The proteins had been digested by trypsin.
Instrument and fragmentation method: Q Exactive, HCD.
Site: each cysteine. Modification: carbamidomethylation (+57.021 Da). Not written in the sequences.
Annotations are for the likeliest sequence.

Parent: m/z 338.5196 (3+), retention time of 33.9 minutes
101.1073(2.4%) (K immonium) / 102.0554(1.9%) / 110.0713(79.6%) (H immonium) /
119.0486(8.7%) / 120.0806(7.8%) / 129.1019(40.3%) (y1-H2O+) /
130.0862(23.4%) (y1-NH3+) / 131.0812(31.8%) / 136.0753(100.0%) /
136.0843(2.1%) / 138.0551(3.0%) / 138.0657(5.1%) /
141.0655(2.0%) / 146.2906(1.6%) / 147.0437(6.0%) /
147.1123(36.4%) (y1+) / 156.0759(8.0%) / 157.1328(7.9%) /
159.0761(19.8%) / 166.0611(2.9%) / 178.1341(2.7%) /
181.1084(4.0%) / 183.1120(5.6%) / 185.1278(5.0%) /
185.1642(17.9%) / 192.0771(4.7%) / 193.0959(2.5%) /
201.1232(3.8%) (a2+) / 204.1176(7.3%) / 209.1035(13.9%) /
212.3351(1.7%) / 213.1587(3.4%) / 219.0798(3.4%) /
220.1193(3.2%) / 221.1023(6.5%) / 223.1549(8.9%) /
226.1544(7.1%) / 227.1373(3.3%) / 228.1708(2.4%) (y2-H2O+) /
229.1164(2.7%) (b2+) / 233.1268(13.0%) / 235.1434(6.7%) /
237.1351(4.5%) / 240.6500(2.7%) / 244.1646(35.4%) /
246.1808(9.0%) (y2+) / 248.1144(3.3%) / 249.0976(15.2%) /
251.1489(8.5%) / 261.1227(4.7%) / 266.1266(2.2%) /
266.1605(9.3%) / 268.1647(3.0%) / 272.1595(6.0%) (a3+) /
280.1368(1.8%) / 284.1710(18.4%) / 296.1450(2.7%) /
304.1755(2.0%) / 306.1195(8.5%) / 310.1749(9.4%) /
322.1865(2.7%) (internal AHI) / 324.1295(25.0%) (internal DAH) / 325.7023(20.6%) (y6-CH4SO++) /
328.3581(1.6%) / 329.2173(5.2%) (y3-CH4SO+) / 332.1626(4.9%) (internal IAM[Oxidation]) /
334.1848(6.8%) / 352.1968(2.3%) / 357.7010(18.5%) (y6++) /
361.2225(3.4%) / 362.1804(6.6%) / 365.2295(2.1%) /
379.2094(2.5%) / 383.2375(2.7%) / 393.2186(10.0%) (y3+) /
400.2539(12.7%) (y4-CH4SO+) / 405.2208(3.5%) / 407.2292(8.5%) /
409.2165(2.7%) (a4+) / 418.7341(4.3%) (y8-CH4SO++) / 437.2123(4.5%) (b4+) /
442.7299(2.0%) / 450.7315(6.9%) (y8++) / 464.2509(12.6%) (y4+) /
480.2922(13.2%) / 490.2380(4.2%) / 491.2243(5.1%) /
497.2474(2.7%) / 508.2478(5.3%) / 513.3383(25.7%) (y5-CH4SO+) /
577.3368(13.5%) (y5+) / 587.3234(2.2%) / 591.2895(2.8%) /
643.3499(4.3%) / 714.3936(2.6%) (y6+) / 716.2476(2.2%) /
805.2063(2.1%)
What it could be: {"LDAHIAM[Oxidation]VK": 0.99}
Modifications: oxidation on M7 | Formula: C44H76N12O13S | Theoretical neutral mass: 1012.5376 Da | Mass error: -0.6 ppm | Matched intensity: 41% | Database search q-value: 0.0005 | Neutral mass: 1012.537 Da | Stretches of unproven order: none